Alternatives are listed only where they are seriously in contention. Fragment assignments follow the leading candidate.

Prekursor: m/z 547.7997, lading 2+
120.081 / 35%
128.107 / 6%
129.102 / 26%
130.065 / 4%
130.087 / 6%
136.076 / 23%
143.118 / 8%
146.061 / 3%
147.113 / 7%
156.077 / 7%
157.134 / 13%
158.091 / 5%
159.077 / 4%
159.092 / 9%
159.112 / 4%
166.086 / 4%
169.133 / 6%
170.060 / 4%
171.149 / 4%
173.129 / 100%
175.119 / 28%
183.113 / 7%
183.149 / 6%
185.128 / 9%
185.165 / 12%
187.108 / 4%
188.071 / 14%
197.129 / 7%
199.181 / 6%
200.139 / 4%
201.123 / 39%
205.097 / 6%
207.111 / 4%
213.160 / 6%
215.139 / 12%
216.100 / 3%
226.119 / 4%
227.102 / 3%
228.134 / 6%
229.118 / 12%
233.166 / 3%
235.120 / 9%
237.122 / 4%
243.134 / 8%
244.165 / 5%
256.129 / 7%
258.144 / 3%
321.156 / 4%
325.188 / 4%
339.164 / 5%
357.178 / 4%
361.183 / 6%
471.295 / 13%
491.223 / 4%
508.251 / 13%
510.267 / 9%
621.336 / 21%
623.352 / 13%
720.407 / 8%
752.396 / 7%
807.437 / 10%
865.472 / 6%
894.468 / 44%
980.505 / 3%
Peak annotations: 175.12 -> y1 | 361.18 -> y3 | 508.25 -> y4 | 621.34 -> y5 | 720.41 -> y6 | 807.44 -> y7 | 894.47 -> y8 | 201.12 -> b2 | 158.09 -> y1-NH3 | 491.22 -> y4-NH3 | 183.11 -> b2-H2O | 357.18 -> b4-H2O | 173.13 -> a2 | 159.11 -> SV-CO internal | 185.17 -> VI-CO internal | 187.11 -> SV internal | 205.10 -> FG internal | 213.16 -> VI internal | 120.08 -> F immonium
Peptide call: SISSVIFGER - highly likely
Chemical formula: C48H79N13O16; Calculated mass: 1093.5768 Da; Precursor error: +7.4 ppm; Matched intensity: 52%; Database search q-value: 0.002; Protein's organism: Mus musculus; Observed mass: 1093.585 Da; Specificity: one end was not made by the enzyme

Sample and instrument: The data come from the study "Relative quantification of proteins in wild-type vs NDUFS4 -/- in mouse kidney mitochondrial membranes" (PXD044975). The sample comes from Mus musculus. Conditions of this sample: material: kidney mitochondrial membranes; genotype: Ndufs4 knockout (-/-); health: Leigh syndrome model; time: age 4-5 weeks. Digestion enzyme: trypsin. Mass spectrometer Q Exactive HF, fragmentation HCD.